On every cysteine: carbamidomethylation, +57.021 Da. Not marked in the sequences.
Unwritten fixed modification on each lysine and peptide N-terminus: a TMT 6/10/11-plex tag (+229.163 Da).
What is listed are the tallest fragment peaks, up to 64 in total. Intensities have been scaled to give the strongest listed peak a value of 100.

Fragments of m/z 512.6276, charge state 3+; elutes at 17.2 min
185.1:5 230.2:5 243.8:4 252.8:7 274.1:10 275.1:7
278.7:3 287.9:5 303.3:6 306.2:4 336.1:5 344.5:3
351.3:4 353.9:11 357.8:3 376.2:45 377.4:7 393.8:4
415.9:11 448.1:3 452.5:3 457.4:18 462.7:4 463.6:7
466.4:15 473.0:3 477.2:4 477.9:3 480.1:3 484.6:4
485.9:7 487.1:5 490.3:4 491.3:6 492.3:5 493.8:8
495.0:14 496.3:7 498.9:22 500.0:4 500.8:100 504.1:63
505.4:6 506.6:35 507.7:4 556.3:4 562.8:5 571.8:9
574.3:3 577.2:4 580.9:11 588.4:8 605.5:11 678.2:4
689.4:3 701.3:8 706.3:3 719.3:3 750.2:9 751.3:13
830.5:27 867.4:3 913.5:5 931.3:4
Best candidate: TQELETTQK - 0.99
Modified residues: only the fixed ones | Molecular formula: C60[13C]8H116N14[15N]2O23 | Calculated monoisotopic mass: 1534.8608 Da | Explained intensity: 42% | Bond coverage: 6 of 8 | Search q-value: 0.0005 | Observed mass: 1534.861 Da | Residues the ladder does not order: T1-E3
Peak labels:
185.1:5(n/a) 230.2:5(n/a) 243.8:4(n/a) 252.8:7(n/a) 274.1:10(n/a) 275.1:7(n/a)
278.7:3(n/a) 287.9:5(n/a) 303.3:6(n/a) 306.2:4(n/a) 336.1:5(n/a) 344.5:3(n/a)
351.3:4(n/a) 353.9:11(y4^2+) 357.8:3(n/a) 376.2:45(y1) 377.4:7(y1 isotope) 393.8:4(n/a)
415.9:11(b5^2+) 448.1:3(n/a) 452.5:3(n/a) 457.4:18(b6-18^2+) 462.7:4(n/a) 463.6:7(n/a)
466.4:15(n/a) 473.0:3(n/a) 477.2:4(n/a) 477.9:3(n/a) 480.1:3(n/a) 484.6:4(n/a)
485.9:7(n/a) 487.1:5(n/a) 490.3:4(n/a) 491.3:6(n/a) 492.3:5(n/a) 493.8:8(n/a)
495.0:14(n/a) 496.3:7(n/a) 498.9:22(n/a) 500.0:4(n/a) 500.8:100(n/a) 504.1:63(y2)
505.4:6(n/a) 506.6:35(prec-18^3+) 507.7:4(n/a) 556.3:4(n/a) 562.8:5(n/a) 571.8:9(b8-18^2+)
574.3:3(n/a) 577.2:4(n/a) 580.9:11(b8^2+) 588.4:8(b3) 605.5:11(y3) 678.2:4(n/a)
689.4:3(n/a) 701.3:8(b4) 706.3:3(y4) 719.3:3(n/a) 750.2:9(n/a) 751.3:13(n/a)
830.5:27(b5) 867.4:3(n/a) 913.5:5(n/a) 931.3:4(n/a)

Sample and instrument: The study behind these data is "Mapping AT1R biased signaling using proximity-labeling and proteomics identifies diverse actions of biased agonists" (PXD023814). The sample was prepared from Homo sapiens. The peptides come from proteins digested with trypsin. The experiment used CID for fragmentation. Expect fragment mass errors of up to 0.5 m/z.